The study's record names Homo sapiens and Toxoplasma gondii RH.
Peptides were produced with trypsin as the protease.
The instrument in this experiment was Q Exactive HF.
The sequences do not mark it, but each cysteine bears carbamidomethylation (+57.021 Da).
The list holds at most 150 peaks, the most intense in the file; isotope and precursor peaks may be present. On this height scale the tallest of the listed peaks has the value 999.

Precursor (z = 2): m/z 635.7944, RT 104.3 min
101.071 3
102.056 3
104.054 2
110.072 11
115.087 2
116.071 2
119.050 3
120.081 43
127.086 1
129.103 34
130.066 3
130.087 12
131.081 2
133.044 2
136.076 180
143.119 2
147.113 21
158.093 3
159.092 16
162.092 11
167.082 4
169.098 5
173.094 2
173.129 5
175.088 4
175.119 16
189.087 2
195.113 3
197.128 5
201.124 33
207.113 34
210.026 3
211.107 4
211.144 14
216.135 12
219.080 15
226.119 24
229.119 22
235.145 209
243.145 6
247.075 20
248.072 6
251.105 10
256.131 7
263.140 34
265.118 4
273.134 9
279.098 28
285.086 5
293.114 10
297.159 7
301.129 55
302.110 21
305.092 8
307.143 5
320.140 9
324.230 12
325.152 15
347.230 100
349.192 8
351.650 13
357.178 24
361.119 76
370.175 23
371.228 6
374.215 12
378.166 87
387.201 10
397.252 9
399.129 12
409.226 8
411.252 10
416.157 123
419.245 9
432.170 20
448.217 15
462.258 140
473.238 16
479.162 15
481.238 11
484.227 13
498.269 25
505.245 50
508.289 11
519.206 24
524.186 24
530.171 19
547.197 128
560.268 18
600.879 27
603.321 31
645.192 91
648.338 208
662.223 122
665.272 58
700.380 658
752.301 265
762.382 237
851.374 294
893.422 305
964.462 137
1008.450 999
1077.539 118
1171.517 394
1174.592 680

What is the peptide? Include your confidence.
VYDMNWDISK [very high, 99%]

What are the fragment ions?
147.11,y1
347.23,y3
462.26,y4
648.34,y5
762.38,y6
893.42,y7
1008.45,y8
1171.52,y9
263.14,b2
378.17,b3
129.10,y1-H2O
130.09,y1-NH3
216.14,y2-H2O
235.15,a2
173.13,int(IS-CO)
201.12,int(IS)
219.08,int(DM-CO)
229.12,int(DI)
247.08,int(DM)
251.11,int(YD-CO)
273.13,int(NW-CO)
279.10,int(YD)
301.13,int(NW)
361.12,int(DMN)
416.16,int(NWD)
432.17,int(MNW)
524.19,int(YDMN)
547.20,int(DMNW)
104.05,Imm-M
136.08,Imm-Y
159.09,Imm-W
Probable second peptide in the scan: FSPSANKPLIVSCGWDK (3+, m/z 635.99): y4 505.25, y5 665.27, y6 752.30, y7 851.37, y8 964.46, y9 1077.54, y10 1174.59